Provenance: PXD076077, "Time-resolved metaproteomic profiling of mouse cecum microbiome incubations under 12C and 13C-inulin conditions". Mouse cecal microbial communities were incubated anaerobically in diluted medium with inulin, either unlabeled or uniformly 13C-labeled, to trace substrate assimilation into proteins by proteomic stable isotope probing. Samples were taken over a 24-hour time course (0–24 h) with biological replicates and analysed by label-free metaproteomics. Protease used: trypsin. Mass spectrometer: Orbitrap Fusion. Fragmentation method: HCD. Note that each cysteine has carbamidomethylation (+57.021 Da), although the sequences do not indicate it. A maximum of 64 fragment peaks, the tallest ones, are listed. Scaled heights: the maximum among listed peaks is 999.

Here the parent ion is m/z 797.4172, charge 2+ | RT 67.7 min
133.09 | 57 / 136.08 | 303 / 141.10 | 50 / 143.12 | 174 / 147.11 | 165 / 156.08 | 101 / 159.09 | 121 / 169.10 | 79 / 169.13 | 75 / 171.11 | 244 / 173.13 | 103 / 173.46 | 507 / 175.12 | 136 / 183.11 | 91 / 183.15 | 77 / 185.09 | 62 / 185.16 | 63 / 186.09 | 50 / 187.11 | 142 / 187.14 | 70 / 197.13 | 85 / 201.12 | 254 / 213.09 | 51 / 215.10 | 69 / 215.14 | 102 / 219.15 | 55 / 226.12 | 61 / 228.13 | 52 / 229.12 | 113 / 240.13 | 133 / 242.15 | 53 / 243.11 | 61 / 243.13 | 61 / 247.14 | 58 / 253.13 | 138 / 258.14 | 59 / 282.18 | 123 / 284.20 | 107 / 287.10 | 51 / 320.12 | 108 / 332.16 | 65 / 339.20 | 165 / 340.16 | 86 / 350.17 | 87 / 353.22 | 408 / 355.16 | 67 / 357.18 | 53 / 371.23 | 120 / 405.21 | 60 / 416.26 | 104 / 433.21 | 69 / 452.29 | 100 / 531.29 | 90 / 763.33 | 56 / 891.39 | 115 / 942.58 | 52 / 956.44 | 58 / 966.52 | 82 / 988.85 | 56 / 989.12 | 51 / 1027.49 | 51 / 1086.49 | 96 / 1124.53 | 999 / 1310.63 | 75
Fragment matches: {"175.12": "y1 +R", "416.26": "y3 +LQ", "531.29": "y4 +D", "956.44": "y7 +YFD", "1027.49": "y8 +A", "1124.53": "y9 +P", "1310.63": "y11 +SV", "171.11": "b2 +AV", "284.20": "b3 +I", "371.23": "b4 +S", "353.22": "b4-H2O", "452.29": "b5-H2O", "143.12": "a2", "332.16": "int PAY", "357.18": "int DLQ", "136.08": "immonium Y"}
Interpretation: AVISVPAYFDDLQR
Match confidence: confident
Competing matches: none found
Mods: none
Elemental formula: C73H112N18O22
Share of listed intensity explained: 40%
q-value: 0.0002
Neutral mass: 1592.820 Da